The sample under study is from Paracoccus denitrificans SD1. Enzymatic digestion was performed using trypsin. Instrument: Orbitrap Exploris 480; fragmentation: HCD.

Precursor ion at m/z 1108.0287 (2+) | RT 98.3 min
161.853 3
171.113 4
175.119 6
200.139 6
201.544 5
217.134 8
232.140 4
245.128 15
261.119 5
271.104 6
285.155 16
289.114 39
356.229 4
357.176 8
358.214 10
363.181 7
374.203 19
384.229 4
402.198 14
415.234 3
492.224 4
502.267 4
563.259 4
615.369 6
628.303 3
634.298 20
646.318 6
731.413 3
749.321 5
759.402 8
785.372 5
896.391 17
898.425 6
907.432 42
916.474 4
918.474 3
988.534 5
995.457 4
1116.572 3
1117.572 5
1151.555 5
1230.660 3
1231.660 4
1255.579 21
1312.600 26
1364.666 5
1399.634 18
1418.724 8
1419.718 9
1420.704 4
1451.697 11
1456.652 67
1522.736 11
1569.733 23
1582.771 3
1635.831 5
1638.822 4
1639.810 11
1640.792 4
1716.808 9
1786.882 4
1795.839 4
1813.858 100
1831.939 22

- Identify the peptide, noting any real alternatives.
  SSNIPFLGSGPYVFDAAEMGR, near certain, 99%

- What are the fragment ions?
  1813.86 (y17), 1456.65 (y14), 907.43 (y17^2), 289.11 (b3), 1312.60 (y12), 1569.73 (y15), 1255.58 (y11), 634.30 (y6), 374.20 (a4), 1399.63 (y13), 896.39 (y8), 245.13 (int(PF)), 402.20 (b4), 358.21 (int(IPF)), 1716.81 (y16), 217.13 (int(PF-CO)), 759.40 (b7), 363.18 (y3), 175.12 (y1), 898.43 (y17-H2O^2), 271.10 (b3-H2O), 646.32 (b6), 749.32 (y7), 261.12 (a3), 785.37 (y15^2), 995.46 (y9), 492.22 (y4), 563.26 (y5), 502.27 (int(PFLGS)), 171.11 (int(LG)), 1795.84 (y17-H2O), 232.14 (y2), 731.41 (a7), 415.23 (int(PFLG))

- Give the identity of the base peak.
  That peak, m/z 1813.858, is y17: the last 17 residues (PFLGSGPYVFDAAEMGR), charge 1+.